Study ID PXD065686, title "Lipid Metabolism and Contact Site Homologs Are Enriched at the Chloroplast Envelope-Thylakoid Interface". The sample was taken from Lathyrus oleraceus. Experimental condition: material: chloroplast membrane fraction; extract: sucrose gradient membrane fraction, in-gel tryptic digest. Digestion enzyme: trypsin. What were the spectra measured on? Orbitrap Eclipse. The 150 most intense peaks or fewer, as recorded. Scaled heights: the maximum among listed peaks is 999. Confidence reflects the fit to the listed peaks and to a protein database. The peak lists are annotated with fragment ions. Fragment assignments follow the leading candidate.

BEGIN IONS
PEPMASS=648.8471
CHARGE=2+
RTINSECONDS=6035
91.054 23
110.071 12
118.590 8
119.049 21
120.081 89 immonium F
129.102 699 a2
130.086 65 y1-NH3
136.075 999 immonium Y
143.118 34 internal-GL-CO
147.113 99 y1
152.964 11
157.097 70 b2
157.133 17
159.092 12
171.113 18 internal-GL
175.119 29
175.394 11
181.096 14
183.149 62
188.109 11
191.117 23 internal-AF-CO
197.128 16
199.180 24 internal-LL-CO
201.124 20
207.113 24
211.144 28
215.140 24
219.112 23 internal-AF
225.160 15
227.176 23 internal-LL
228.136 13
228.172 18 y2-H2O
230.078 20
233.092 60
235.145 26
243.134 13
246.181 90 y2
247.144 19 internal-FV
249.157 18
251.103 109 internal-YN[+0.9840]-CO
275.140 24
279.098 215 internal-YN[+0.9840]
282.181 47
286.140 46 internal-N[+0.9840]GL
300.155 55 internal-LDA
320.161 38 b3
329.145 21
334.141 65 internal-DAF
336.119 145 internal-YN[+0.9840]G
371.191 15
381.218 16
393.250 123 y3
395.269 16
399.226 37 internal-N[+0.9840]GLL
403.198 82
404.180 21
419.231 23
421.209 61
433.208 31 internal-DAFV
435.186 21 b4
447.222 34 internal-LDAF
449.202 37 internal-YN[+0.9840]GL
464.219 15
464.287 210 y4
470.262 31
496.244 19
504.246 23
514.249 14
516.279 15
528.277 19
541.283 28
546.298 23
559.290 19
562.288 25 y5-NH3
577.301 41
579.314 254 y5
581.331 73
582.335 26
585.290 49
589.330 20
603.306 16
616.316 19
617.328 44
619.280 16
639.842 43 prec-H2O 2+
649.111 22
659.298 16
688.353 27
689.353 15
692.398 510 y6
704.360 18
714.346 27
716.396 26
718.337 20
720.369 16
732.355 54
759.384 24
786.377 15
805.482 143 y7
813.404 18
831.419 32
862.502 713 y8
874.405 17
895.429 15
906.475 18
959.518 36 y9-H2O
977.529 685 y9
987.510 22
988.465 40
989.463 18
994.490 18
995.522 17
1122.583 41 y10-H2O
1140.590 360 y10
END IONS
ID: GVYN[+0.9840]GLLDAFVK - 0.99
PTMs: deamidation on N4
Chemical formula: C61H93N13O18
Theoretical neutral mass: 1295.6762 Da
Precursor error: +2.7 ppm
Protein match: Adenine nucleotide transporter bt1 (KIW84_051024, A0A9D4WKY1)
Protein's organism: Pisum sativum
Observed mass: 1295.680 Da
Order taken from the database: G1-V2